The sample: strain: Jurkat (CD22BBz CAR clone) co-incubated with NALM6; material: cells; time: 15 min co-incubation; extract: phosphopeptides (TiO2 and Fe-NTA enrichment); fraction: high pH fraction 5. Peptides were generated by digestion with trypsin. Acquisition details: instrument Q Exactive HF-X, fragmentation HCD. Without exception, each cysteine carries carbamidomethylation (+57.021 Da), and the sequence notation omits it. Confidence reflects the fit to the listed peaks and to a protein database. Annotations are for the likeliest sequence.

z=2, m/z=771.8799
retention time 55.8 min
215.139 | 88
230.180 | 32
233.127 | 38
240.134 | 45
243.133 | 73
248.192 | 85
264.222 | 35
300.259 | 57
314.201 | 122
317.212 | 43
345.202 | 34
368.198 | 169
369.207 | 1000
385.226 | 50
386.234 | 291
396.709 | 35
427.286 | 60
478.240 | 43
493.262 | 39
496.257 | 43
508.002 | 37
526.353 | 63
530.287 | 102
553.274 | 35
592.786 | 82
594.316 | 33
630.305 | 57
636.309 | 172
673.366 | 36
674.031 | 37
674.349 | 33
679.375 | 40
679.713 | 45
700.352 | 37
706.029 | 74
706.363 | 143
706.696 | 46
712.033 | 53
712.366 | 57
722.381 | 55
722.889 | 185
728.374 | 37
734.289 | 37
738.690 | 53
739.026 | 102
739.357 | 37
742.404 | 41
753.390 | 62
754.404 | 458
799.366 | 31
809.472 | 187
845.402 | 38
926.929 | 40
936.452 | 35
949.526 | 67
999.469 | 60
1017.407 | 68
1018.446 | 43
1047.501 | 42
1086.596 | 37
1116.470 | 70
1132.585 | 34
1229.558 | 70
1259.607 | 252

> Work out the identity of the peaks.
314.201,y2
427.286,y3
526.353,y4
809.472,y7
1047.501,y9
592.786,y10 2+
496.257,b5
553.274,b6
734.289,b7
1017.407,b10
1116.470,b11
1229.558,b12
949.526,y9-H3PO4
1086.596,y10-H3PO4
594.316,y11-H3PO4 2+
240.134,b3-H2O
478.240,b5-H2O
636.309,b7-H3PO4
722.889,precursor-H3PO4 2+

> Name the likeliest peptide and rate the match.
GSITHGT(+79.97)PADVLYK(+4.03) (very high, 99%)